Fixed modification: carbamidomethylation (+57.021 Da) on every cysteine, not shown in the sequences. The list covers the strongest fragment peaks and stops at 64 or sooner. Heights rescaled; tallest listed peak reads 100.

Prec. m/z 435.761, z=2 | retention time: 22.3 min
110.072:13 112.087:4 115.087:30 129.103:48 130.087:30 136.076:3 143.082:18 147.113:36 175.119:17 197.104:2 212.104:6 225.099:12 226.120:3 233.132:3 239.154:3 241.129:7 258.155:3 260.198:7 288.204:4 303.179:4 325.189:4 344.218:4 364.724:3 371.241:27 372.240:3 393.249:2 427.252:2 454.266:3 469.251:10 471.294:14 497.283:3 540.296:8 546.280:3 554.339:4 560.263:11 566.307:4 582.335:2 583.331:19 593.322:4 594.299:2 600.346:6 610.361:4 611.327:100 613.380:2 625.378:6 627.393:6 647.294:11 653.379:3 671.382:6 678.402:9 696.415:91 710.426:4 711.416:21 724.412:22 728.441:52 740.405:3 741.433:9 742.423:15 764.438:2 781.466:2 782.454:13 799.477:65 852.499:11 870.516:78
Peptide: AATRPNLK
Conf.: firm, 99%
Molecular formula: C37H67N13O11 | Calculated monoisotopic mass: 869.5083 Da | Share of listed intensity explained: 76% | Backbone bonds with an ion: 7 of 7 | Peptide ends: one end was not made by the enzyme
Explained peaks: Imm-R-NH3 at 112.087, a2 at 115.087, y1-H2O at 129.103, y1-NH3 at 130.087, b2 at 143.082, y1 at 147.113, int. PN at 212.104, b3-H2O at 226.120, int. TR at 258.155, y2 at 260.198, int. PNL at 325.189, y6++ at 364.724, parent-NH3++ at 427.252, y4-NH3 at 454.266, int. TRPN at 469.251, y4 at 471.294, b5 at 497.283, a6 at 583.331, b6-H2O at 593.322, b6-NH3 at 594.299, y5-NH3 at 610.361, b6 at 611.327, y5 at 627.393, a7 at 696.415, y6-H2O at 710.426, y6-NH3 at 711.416, b7 at 724.412, y6 at 728.441, y7-H2O at 781.466, y7-NH3 at 782.454, y7 at 799.477, parent at 870.516

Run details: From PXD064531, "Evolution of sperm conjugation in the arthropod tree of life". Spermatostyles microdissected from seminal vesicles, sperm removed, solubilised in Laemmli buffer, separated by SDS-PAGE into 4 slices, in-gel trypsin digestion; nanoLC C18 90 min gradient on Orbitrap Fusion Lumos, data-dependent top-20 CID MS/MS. Conditions of this sample: organism: Cuerna striata; material: spermatostyles (pooled from several males); extract: SDS-PAGE gel slice, in-gel tryptic digest; fraction: gel slice 3. The digesting enzyme was trypsin. Data were collected on Orbitrap Fusion Lumos.